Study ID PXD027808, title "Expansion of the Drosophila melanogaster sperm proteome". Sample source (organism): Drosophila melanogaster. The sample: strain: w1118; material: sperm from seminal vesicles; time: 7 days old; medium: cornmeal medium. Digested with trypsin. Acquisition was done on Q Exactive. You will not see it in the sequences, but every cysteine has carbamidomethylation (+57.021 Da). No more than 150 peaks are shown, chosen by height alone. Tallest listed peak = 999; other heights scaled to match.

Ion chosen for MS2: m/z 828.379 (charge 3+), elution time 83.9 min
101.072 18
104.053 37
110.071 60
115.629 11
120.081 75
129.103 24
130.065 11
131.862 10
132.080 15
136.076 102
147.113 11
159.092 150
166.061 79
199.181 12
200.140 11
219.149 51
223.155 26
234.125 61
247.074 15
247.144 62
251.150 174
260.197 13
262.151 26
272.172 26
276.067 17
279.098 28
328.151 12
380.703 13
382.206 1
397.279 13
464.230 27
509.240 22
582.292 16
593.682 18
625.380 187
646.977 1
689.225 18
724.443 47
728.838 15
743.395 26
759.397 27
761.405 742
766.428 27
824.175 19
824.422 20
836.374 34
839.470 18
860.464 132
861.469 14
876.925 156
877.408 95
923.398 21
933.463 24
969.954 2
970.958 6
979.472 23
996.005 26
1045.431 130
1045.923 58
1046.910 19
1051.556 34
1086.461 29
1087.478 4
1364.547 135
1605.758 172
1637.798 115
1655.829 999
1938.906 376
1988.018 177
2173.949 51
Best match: FVFDPETSYYDMQVPTVDTTK
Confidence: 99%
Mods: none | Molecular formula: C113H163N23O38S | Share of listed intensity explained: 30% | Cleavages seen: 10 of 20 | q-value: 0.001 | From protein: Dynein heavy chain at 16F (Dhc16F, Q9VWZ3) | Location: 1994-2014 | Neutral mass: 2482.115 Da | Residues whose order the peaks leave open: F1-V2, F3-D4, P5-T7, Y10-D11, M12-Q13, P15-V17, D18-T20
Peak labels: 104.053 (imm M); 120.081 (imm F); 129.103 (y(1)-H2O); 136.076 (imm Y); 147.113 (y(1)); 219.149 (a(2)); 247.144 (b(2)); 464.230 (y(4)); 509.240 (b(4)); 743.395 (y(7)-H2O); 761.405 (y(7)); 836.374 (b(7)); 860.464 (y(8)); 861.469 (y(8) M+1); 923.398 (b(8)); 1086.461 (b(9)); 1364.547 (b(11))